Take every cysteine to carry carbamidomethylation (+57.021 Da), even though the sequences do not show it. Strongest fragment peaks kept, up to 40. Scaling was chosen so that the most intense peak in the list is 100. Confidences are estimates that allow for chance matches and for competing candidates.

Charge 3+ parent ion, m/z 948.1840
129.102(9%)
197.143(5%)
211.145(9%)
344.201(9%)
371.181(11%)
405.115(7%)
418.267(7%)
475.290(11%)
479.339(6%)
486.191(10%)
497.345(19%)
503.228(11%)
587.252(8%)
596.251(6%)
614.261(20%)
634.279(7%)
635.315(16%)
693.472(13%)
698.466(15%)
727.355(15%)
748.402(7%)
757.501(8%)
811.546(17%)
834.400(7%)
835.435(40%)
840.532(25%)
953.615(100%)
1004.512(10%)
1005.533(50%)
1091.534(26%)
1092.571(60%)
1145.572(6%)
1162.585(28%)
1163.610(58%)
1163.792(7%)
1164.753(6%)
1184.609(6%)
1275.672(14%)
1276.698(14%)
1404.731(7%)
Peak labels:
418.267	y4
475.290	y5 +G
635.315	y6 +C
748.402	y7 +L
835.435	y8 +S
1005.533	y10 +GI
1092.571	y11 +S
1163.610	y12 +A
1276.698	y13 +L
1404.731	y14 +Q
497.345	b5
693.472	b7 +PV
840.532	b8 +F
953.615	b9 +L
129.102	y1-H2O
479.339	b5-H2O
211.145	int. LP
614.261	int. PLCDQ
Best hit: AALKLPVFLPLCDQLASGISLCGGTIK
Confidence in the match: 90%
Molecular formula: C128H216N32O36S2
Precursor mass error: -6.8 ppm
Matched intensity: 66%
Bonds covered: 14 of 26
Species: Cucumis melo
Order not shown by the fragments: A1-L5, P6-V7, P10-D13, G18-I19, G24-K27

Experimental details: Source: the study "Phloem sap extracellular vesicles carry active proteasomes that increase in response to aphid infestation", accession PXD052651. The sample under study is from Cucumis melo var. momordica. The sample: material: phloem sap extracellular vesicles. The protease here was trypsin. Measured on TripleTOF 5600.